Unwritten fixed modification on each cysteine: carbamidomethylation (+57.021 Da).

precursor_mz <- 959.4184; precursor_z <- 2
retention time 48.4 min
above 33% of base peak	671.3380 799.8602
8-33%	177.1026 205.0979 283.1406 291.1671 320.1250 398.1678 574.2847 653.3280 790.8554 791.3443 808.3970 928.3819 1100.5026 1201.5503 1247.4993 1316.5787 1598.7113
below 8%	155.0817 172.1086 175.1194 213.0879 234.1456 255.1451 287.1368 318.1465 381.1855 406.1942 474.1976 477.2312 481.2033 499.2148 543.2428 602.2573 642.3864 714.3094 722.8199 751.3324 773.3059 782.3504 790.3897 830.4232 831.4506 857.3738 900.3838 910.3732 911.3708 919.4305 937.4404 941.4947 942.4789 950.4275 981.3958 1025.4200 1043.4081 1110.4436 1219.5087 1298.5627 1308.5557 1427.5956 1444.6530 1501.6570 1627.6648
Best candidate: GFDPGQDTYEHPPADGSK
Reliability: confident, 99%
Modified residues: none | Share of listed intensity explained: 80% | Backbone bonds with an ion: 15 of 17 | Observed mass: 1916.822 Da | Order not fixed by the main ion series: G1-F2, S17-K18
Identified fragments: 155.0817 PG internal, 177.1026 a2, 205.0979 b2, 213.0879 DP internal, 234.1456 y2, 283.1406 PGQ internal, 291.1671 y3, 320.1250 b3, 398.1678 DPGQ internal, 406.1942 y4, 474.1976 b5, 477.2312 y5, 499.2148 PGQDT internal, 574.2847 y6, 602.2573 b6, 653.3280 y7-H2O, 671.3380 y7, 714.3094 y13-NH3++, 722.8199 y13++, 751.3324 y14++, 790.3897 y8-H2O, 790.8554 y15-H2O++, 791.3443 y15-NH3++, 799.8602 y15++, 808.3970 y8, 857.3738 y16++, 919.4305 y9-H2O, 937.4404 y9, 981.3958 b9, 1100.5026 y10, 1110.4436 b10, 1201.5503 y11, 1219.5087 a11, 1247.4993 b11, 1298.5627 y12-H2O, 1316.5787 y12, 1501.6570 y14, 1598.7113 y15, 1627.6648 b15

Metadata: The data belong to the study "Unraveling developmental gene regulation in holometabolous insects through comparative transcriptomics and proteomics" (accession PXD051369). The origin of the sample is Bombyx mori. The sample: material: whole animal; time: pupa, day 3 post-pupation; stage: pupa. Proteolysis was carried out with trypsin. Acquisition details: instrument Orbitrap Exploris 480, fragmentation HCD.